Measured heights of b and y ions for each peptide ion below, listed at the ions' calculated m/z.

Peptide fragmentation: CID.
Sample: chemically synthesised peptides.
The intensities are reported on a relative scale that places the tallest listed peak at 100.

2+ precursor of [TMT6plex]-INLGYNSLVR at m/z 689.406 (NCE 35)
274.19 [2] <y2+>, 343.25 [26] <b1+>, 376.21 [2] <y6++>, 387.27 [3] <y3+>,
457.30 [39] <b2+>, 474.30 [13] <y4+>, 570.38 [25] <b3+>, 588.35 [7] <y5+>,
627.40 [32] <b4+>, 751.41 [10] <y6+>, 790.47 [26] <b5+>, 808.43 [57] <y7+>,
904.51 [19] <b6+>, 921.52 [27] <y8+>, 991.54 [26] <b7+>, 1035.56 [100] <y9+>,
1104.63 [35] <b8+>, 1203.69 [38] <b9+>

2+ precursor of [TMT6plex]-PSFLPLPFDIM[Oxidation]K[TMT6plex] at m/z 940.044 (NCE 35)
376.28 [13] <y1+>, 414.26 [13] <b2+>, 561.32 [53] <b3+>, 636.40 [20] <y3+>,
674.41 [100] <b4+>, 884.54 [47] <b6+>, 995.54 [33] <y6+>, 1205.68 [87] <y8+>,
1243.69 [47] <b9+>, 1318.76 [13] <y9+>, 1356.78 [7] <b10+>

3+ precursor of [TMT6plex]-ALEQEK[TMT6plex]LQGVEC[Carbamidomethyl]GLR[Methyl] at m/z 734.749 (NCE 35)
301.21 [15] <b1+>, 302.22 [3] <y2+>, 359.24 [9] <y3+>, 414.29 [15] <b2+>,
466.73 [1] <y8++>, 519.27 [35] <y4+>, 523.28 [1] <y9++>, 543.33 [30] <b3+>,
579.35 [43] <b6++>, 635.89 [30] <b7++>, 648.31 [16] <y5+>, 671.39 [13] <b4+>,
699.92 [54] <b8++>, 701.91 [44] <y10++>, 728.43 [11] <b9++>, 747.38 [7] <y6+>,
766.43 [12] <y11++>, 777.97 [47] <b10++>, 800.44 [30] <b5+>, 804.40 [47] <y7+>,
830.46 [41] <y12++>, 842.49 [75] <b11++>, 894.98 [28] <y13++>, 922.50 [19] <b12++>,
932.46 [21] <y8+>, 951.01 [100] <b13++>, 1007.56 [40] <b14++>, 1045.55 [19] <y9+>,
1157.69 [2] <b6+>, 1270.78 [3] <b7+>, 1398.84 [3] <b8+>, 1402.80 [2] <y10+>

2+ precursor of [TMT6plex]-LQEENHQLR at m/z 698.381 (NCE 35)
288.20 [7] <y2+>, 343.25 [36] <b1+>, 398.71 [2] <y6++>, 416.26 [12] <y3+>,
471.31 [42] <b2+>, 490.75 [30] <b6++>, 553.32 [26] <y4+>, 554.78 [100] <b7++>,
600.36 [58] <b3+>, 611.32 [40] <b8++>, 667.36 [99] <y5+>, 729.40 [68] <b4+>,
796.41 [62] <y6+>, 843.44 [48] <b5+>, 925.45 [35] <y7+>, 980.50 [37] <b6+>,
1053.51 [67] <y8+>, 1108.56 [21] <b7+>, 1221.64 [35] <b8+>

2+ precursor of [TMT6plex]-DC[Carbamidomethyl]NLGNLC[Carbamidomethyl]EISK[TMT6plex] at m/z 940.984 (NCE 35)
345.20 [24] <b1+>, 376.28 [25] <y1+>, 463.31 [55] <y2+>, 505.23 [14] <b2+>,
575.31 [3] <y8++>, 576.39 [46] <y3+>, 619.27 [59] <b3+>, 688.87 [4] <y10++>,
705.43 [34] <y4+>, 732.35 [48] <b4+>, 789.38 [27] <b5+>, 865.47 [63] <y5+>,
903.42 [61] <b6+>, 978.55 [37] <y6+>, 1016.50 [41] <b7+>, 1092.59 [24] <y7+>,
1149.61 [100] <y8+>, 1176.53 [20] <b8+>, 1262.70 [28] <y9+>, 1305.58 [57] <b9+>,
1376.74 [14] <y10+>, 1418.66 [39] <b10+>, 1505.69 [17] <b11+>, 1536.77 [27] <y11+>

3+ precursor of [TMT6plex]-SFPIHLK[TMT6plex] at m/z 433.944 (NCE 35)
313.71 [84] <y3++>, 376.28 [55] <y1+>, 406.24 [70] <b5++>, 418.78 [2] <y5++>,
462.78 [20] <b6++>, 464.27 [28] <b2+>, 489.36 [100] <y2+>, 561.32 [2] <b3+>,
626.42 [20] <y3+>, 674.41 [92] <b4+>